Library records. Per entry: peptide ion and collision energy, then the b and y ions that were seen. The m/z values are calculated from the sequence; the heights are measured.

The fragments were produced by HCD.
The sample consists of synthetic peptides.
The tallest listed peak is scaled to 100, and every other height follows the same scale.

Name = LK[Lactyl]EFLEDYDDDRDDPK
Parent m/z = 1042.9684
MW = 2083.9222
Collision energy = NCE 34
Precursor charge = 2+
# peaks
147.113[19] [y1]
244.166[100] [y2]
314.207[46] [b2]
443.250[39] [b3]
590.318[4] [b4]
630.321[8] [y5]
745.348[10] [y6]
860.374[9] [y7]
975.401[6] [y8]
1138.465[15] [y9]
1253.492[14] [y10]
1382.534[14] [y11]
1495.618[6] [y12]
1642.687[10] [y13]
1771.729[11] [y14]
1841.771[30] [b14]

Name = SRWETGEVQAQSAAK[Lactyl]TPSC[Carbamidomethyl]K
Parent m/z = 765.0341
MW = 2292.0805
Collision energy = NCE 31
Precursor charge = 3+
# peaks
147.113[16] [y1]
296.642[56] [y5++]
307.143[12] [y2]
359.169[2] [b6++]
394.175[5] [y3]
396.700[8] [y6++]
423.691[15] [b7++]
430.220[4] [b3]
467.737[14] [y8++]
473.225[23] [b8++]
491.228[1] [y4]
511.253[2] [y9++]
537.254[23] [b9++]
559.262[12] [b4]
572.773[13] [b10++]
610.801[7] [y11++]
636.802[1] [b11++]
660.310[16] [b5]
751.355[5] [b14++]
792.392[12] [y6]
846.374[100] [b7]
851.413[2] [b15++]
867.920[1] [y16++]
932.441[1] [y17++]
934.466[3] [y8]
945.442[54] [b8]
950.463[1] [b17++]
1073.501[54] [b9]
1073.995[8] [b19++]
1144.538[34] [b10]
1272.597[12] [b11]
1359.629[2] [b12]
1430.666[4] [b13]
1501.703[12] [b14]
1576.764[4] [y14]

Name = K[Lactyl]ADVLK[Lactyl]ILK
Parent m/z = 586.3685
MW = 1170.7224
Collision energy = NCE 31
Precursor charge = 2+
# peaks
147.113[71] [y1]
260.197[4] [y2]
272.160[19] [b2]
300.174[100] [b5++]
373.281[3] [y3]
387.187[7] [b3]
513.316[2] [b8++]
573.397[1] [y4]
599.340[8] [b5]
686.481[17] [y5]
785.549[6] [y6]
799.456[6] [b6]
900.576[30] [y7]
971.614[19] [y8]

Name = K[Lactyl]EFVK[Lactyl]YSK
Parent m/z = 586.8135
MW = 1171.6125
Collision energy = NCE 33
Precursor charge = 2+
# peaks
147.113[33] [y1]
234.145[25] [y2]
330.166[42] [b2]
397.208[45] [y3]
422.234[2] [y6++]
477.234[28] [b3]
576.303[11] [b4]
597.324[46] [y4]
696.393[27] [y5]
776.419[3] [b5]
843.461[100] [y6]
972.504[37] [y7]